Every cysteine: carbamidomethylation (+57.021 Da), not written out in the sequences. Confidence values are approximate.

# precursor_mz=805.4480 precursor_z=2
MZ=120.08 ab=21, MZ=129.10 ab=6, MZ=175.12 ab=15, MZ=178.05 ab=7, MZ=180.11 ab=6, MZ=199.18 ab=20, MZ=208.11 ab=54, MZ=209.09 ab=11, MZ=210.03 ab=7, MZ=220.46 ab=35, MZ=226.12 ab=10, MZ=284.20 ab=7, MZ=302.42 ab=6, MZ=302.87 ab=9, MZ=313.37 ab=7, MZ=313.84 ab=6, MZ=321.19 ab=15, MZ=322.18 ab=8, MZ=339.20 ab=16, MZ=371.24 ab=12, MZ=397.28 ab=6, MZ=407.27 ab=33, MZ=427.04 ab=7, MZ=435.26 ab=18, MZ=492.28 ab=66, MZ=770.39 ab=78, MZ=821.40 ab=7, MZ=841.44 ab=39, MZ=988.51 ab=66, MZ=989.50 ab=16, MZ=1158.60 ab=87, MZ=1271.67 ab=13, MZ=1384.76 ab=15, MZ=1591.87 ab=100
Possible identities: {"QPLIGLFAPGNMPVR": 0.99}
Mass error: +0.3 ppm; Matched intensity: 66%; Bonds covered: 8 of 14; Precursor neutral mass: 1608.881 Da; Residues whose order the peaks leave open: Q1-P2, G5-L6, P9-M12, P13-V14
Peak identities:
175.12 → y1
371.24 → y3
770.39 → y7
841.44 → y8
988.51 → y9
1158.60 → y11
1384.76 → y13
226.12 → b2
339.20 → b3
208.11 → b2-H2O
209.09 → b2-NH3
321.19 → b3-H2O
322.18 → b3-NH3
435.26 → b4-NH3
492.28 → b5-NH3
284.20 → internal LIG
397.28 → internal LIGL
120.08 → imm(F)

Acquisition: Protease: trypsin. MS/MS acquired on Orbitrap Fusion. These are deconvoluted peaks, so an ion of higher charge, the precursor included, can appear at its 1+ m/z.